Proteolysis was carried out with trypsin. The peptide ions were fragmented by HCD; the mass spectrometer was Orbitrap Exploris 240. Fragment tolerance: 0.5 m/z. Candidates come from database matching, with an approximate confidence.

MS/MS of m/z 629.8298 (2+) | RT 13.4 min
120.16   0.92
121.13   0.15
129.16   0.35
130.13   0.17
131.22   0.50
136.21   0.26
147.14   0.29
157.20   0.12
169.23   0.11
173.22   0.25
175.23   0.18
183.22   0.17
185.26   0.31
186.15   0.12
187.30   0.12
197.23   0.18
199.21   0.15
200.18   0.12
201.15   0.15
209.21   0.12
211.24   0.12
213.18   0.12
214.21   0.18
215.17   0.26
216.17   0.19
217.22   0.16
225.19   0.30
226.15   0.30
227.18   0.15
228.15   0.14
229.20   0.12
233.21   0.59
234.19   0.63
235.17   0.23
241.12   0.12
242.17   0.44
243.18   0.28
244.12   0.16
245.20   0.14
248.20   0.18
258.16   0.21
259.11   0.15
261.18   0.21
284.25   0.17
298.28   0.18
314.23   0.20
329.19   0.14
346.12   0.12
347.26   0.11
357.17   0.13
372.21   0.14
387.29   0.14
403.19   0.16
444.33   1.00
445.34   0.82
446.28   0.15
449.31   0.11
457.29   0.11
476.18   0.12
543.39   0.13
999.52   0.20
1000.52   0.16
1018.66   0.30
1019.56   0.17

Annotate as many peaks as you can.
y4 = 444.33; y2 = 234.19; b2 = 242.17; y1-H2O = 129.16; b2-NH3 = 225.19; y1 = 147.14; y9-H2O = 999.52; a2 = 214.21; y9-H2O isotope = 1000.52; b3 = 329.19; y5 = 543.39

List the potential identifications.
IQSEEEVPISK (high, 99%)

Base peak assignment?
Peak m/z 444.33 -> y4: the last 4 residues (PISK), charge 1+.

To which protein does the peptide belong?
Nucleolar protein 58 (413935, A0A7M7GVE0), residues 483 to 493.